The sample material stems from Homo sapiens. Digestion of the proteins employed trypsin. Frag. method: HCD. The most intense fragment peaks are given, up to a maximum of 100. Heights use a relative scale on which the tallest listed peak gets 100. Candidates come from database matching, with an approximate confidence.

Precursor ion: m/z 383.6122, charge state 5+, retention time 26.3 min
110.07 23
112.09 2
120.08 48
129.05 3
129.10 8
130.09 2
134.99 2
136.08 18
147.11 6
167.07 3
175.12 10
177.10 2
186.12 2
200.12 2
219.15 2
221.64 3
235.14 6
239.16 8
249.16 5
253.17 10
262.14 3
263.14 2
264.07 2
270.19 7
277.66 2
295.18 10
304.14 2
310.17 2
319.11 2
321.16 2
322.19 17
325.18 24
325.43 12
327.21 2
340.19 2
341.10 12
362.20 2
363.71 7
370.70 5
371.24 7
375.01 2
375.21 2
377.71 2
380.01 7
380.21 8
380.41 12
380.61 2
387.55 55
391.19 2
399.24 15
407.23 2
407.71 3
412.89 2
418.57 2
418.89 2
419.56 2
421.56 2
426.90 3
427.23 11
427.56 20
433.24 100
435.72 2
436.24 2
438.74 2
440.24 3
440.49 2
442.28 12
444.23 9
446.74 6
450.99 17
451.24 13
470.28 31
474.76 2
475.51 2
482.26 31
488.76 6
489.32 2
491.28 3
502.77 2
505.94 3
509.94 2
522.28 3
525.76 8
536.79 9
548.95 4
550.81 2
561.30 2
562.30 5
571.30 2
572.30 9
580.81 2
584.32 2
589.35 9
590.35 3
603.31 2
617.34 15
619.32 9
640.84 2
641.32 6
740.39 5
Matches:
  LREAFHAGRTRPAEFR, 0.99
Elemental formula: C84H132N30O22
Calculated monoisotopic mass: 1913.0132 Da
Cleavages seen: 10 of 15
Organism: Homo sapiens
Assigned peaks: {"imm H": 110.07, "imm R-NH3": 112.09, "imm F": 120.08, "y1": 175.12, "b3^2": 200.12, "b2-NH3": 253.17, "b2": 270.19, "y2": 322.19, "a3": 371.24, "b6^2": 377.71, "prec-H2O^5": 380.01, "prec-NH3^5": 380.21, "prec-NH3^5 iso1": 380.41, "prec-NH3^5 iso2": 380.61, "y10^3": 387.55, "b3": 399.24, "y11^3": 433.24, "y7^2": 438.74, "a4": 442.28, "b4": 470.28, "y12^3": 482.26, "y13^3": 505.94, "y4": 522.28, "y9-NH3^2": 536.79, "y14^3": 548.95, "b10-H2O^2": 561.30, "y10-NH3^2": 572.30, "b5": 617.34, "y5": 619.32, "y11-NH3^2": 640.84}